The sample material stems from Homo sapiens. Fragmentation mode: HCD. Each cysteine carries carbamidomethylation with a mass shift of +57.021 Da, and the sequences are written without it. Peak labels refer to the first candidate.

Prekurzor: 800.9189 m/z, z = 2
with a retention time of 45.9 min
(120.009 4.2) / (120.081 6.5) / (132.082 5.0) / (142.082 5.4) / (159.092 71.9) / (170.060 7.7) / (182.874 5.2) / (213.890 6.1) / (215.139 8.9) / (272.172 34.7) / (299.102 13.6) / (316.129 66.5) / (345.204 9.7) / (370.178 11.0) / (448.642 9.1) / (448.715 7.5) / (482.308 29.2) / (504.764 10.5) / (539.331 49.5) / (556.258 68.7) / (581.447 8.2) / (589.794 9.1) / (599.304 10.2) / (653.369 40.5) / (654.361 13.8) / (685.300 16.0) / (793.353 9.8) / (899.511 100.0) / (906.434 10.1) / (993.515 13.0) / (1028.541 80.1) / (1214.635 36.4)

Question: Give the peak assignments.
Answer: 272.17 -> y2; 482.31 -> y4; 539.33 -> y5; 653.37 -> y6; 899.51 -> y8; 1214.64 -> y10; 599.30 -> y10-NH3++; 316.13 -> internal WE; 120.08 -> immonium F; 159.09 -> immonium W

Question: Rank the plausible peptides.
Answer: CLIWEVFNGPLPR
Confidence in the match: secure

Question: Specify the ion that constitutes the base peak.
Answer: Identity of m/z 899.511: y8 - the last 8 residues (VFNGPLPR), charge 1+.

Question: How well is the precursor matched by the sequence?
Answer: That is an error of 0.0 ppm, since the calculated m/z is 800.9189.